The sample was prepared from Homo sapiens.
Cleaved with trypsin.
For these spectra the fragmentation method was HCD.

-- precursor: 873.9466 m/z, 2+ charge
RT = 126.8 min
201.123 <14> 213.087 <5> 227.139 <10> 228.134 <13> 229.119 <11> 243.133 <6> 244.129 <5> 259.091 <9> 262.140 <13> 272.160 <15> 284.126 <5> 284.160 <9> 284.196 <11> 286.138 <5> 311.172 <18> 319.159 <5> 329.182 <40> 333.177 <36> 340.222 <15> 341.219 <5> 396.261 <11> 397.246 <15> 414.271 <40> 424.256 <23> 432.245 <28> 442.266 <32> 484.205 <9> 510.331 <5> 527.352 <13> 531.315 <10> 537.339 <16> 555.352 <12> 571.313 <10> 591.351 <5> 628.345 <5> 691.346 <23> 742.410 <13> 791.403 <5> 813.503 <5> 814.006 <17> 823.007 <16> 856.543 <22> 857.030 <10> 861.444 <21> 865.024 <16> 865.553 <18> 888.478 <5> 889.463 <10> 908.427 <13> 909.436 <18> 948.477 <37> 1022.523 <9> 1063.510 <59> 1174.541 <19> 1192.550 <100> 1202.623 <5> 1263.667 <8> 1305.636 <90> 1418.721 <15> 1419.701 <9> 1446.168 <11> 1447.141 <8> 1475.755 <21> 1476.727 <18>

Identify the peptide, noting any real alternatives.
1. TGLGLLQ(+0.98)DSGLC(+57.02)VVADK, 99%

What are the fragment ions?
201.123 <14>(?) 213.087 <5>(?) 227.139 <10>(?) 228.134 <13>(internal-GLG) 229.119 <11>(?) 243.133 <6>(internal-LQ(+0.98)) 244.129 <5>(y2-H2O) 259.091 <9>(?) 262.140 <13>(y2) 272.160 <15>(b3) 284.126 <5>(?) 284.160 <9>(?) 284.196 <11>(internal-LGL) 286.138 <5>(internal-VAD) 311.172 <18>(b4-H2O) 319.159 <5>(?) 329.182 <40>(b4) 333.177 <36>(y3) 340.222 <15>(?) 341.219 <5>(internal-GLGL) 396.261 <11>(?) 397.246 <15>(?) 414.271 <40>(a5) 424.256 <23>(b5-H2O) 432.245 <28>(y4) 442.266 <32>(b5) 484.205 <9>(?) 510.331 <5>(?) 527.352 <13>(a6) 531.315 <10>(y5) 537.339 <16>(b6-H2O) 555.352 <12>(b6) 571.313 <10>(?) 591.351 <5>(?) 628.345 <5>(?) 691.346 <23>(y6) 742.410 <13>(?) 791.403 <5>(?) 813.503 <5>(?) 814.006 <17>(?) 823.007 <16>(?) 856.543 <22>(?) 857.030 <10>(?) 861.444 <21>(y8) 865.024 <16>(?) 865.553 <18>(?) 888.478 <5>(?) 889.463 <10>(?) 908.427 <13>(?) 909.436 <18>(?) 948.477 <37>(y9) 1022.523 <9>(?) 1063.510 <59>(y10) 1174.541 <19>(y11-H2O) 1192.550 <100>(y11) 1202.623 <5>(?) 1263.667 <8>(?) 1305.636 <90>(y12) 1418.721 <15>(y13) 1419.701 <9>(?) 1446.168 <11>(?) 1447.141 <8>(?) 1475.755 <21>(y14) 1476.727 <18>(?)

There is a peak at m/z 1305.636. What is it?
The signal at m/z 1305.636 corresponds to y12, namely the last 12 residues (LQDSGLCVVADK), charge 1+.

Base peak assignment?
m/z 1192.550 represents y11, namely the last 11 residues (QDSGLCVVADK), charge 1+.

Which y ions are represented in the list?
y2, y3, y4, y5, y6, y8, y9, y10, y11, y12, y13 and y14.